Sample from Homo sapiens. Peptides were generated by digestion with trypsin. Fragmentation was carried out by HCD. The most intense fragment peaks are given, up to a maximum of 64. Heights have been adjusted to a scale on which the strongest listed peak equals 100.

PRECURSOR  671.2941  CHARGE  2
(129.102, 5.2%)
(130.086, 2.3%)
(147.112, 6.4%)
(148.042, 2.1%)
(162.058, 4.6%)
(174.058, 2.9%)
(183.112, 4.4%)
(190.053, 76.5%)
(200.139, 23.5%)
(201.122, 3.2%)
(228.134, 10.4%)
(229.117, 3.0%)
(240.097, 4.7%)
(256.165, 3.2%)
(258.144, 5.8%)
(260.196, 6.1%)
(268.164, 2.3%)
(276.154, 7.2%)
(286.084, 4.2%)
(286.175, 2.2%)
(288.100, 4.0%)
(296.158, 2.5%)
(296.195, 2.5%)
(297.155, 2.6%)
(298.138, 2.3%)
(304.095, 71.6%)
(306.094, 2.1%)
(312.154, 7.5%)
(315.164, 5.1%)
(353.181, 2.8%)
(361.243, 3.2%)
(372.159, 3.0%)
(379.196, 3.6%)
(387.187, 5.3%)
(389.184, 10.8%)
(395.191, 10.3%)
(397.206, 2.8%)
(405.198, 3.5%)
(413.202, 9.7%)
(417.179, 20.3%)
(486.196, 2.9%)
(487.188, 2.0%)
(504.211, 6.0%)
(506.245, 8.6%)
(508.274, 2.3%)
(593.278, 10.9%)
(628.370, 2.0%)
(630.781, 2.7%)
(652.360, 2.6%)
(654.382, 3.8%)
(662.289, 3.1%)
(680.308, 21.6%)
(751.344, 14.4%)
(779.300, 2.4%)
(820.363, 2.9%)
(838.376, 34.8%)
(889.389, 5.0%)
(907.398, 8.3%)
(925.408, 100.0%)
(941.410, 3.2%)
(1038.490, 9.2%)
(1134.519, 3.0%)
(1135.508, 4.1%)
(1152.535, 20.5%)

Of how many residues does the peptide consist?
The peptide is 12 residues long.

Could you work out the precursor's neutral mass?
A neutral mass of 1340.574 Da follows from (m/z − 1.00728) × 2.

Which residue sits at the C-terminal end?
K, lysine.

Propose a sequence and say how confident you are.
[Acetyl]-M[Oxidation]NLSSASSTEEK
Probability: 99%

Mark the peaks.
y1 at 147.11; y2 at 276.15; y3 at 405.20; y4 at 506.25; y5 at 593.28; y6 at 680.31; y7 at 751.34; y8 at 838.38; y9 at 925.41; y10 at 1038.49; y11 at 1152.54; b1 at 190.05; b2 at 304.10; b3 at 417.18; b4 at 504.21; y1-H2O at 129.10; y1-NH3 at 130.09; y2-H2O at 258.14; y3-H2O at 387.19; y8-H2O at 820.36; y9-H2O at 907.40; y11-H2O at 1134.52; y11-NH3 at 1135.51; b2-CH4SO at 240.10; b2-H2O at 286.08; b3-CH4SO at 353.18; b4-H2O at 486.20; b4-NH3 at 487.19; a1 at 162.06; a3 at 389.18; int. LS-H2O at 183.11; int. NL-CO at 200.14; int. LS at 201.12; int. NL at 228.13; int. NLS-H2O at 297.16; int. NLS at 315.16

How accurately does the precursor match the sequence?
From the calculated m/z, 671.2956, an error of -2.2 ppm follows.

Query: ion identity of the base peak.
m/z 925.408 is due to y9, that is, the last 9 residues (SSASSTEEK), charge 1+.

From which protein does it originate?
Nucleoplasmin-2 (NPM2, Q86SE8), residues 1 to 12.